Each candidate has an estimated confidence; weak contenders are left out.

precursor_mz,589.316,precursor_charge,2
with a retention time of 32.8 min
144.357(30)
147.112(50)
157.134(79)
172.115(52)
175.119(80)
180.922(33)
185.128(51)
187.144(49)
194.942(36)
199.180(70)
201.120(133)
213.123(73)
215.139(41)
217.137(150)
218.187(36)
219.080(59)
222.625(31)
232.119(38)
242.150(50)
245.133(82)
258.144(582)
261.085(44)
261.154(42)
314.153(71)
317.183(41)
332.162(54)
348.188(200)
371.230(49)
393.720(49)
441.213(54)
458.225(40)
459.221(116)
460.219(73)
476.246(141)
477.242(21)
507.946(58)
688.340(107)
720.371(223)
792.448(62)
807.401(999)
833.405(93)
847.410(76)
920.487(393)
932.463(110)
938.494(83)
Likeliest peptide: SGLISMIQSNK (0.99)
Modifications: none
Calculated monoisotopic mass: 1176.6173 Da
Intensity explained: 67%
Bond coverage: 7 of 10
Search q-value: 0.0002
Order taken from the database: S1-L3, M6-I7
Assigned peaks:
y1: 147.112
int. MI-CO: 217.137
int. SM: 219.080
int. IQ: 242.150
int. MI: 245.133
b3: 258.144
y2: 261.154
int. ISM-H2O: 314.153
int. ISM: 332.162
y3: 348.188
b4: 371.230
y4-NH3: 459.221
int. SMIQ: 460.219
y4: 476.246
y6: 720.371
y7: 807.401
y8: 920.487

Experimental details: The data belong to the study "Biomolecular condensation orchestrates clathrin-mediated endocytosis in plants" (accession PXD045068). This one is from Arabidopsis thaliana. Experimental condition: strain: PSB-D; material: cell suspension culture. The peptides come from proteins digested with trypsin. These spectra were measured on Q Exactive.